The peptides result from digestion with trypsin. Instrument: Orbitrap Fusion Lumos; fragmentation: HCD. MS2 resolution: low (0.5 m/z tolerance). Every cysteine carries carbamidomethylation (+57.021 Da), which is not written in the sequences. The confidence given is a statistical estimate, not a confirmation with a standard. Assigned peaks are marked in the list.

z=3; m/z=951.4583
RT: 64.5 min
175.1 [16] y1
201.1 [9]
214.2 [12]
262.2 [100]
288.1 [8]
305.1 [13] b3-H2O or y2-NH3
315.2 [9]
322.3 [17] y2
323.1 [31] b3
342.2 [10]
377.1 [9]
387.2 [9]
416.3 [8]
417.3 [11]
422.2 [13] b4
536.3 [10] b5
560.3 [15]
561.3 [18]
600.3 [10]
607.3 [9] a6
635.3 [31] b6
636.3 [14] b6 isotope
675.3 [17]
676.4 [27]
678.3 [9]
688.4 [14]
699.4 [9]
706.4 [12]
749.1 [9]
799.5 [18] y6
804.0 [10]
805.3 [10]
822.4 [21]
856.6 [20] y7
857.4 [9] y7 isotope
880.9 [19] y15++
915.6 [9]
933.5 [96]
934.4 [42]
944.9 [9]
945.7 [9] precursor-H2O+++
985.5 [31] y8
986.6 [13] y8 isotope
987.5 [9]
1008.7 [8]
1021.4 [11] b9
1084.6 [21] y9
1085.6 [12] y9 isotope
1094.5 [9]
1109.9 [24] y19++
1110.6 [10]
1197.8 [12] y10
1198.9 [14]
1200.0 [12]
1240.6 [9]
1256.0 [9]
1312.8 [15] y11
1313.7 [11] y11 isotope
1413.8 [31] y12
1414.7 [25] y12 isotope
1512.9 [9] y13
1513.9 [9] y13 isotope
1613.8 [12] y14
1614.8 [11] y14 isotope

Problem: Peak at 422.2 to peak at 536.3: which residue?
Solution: Difference 114.1, in line with asparagine (N) (residue mass 114.0).

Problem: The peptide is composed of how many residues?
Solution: A total of 25 residues.

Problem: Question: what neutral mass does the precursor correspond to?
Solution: A neutral mass of 2851.353 Da follows from (m/z − 1.00728) × 3.

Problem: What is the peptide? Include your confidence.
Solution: ANHVNVPECAFTVTDLVEGGKYEFR
P(correct): 0.99

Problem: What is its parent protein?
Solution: Titin (TTN, Q8WZ42), residues 21250 to 21274.

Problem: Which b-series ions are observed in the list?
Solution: b3, b4, b5, b6 and b9.

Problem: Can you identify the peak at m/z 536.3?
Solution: m/z 536.3 is labelled b5, which refers to the first 5 residues (ANHVN), charge 1+.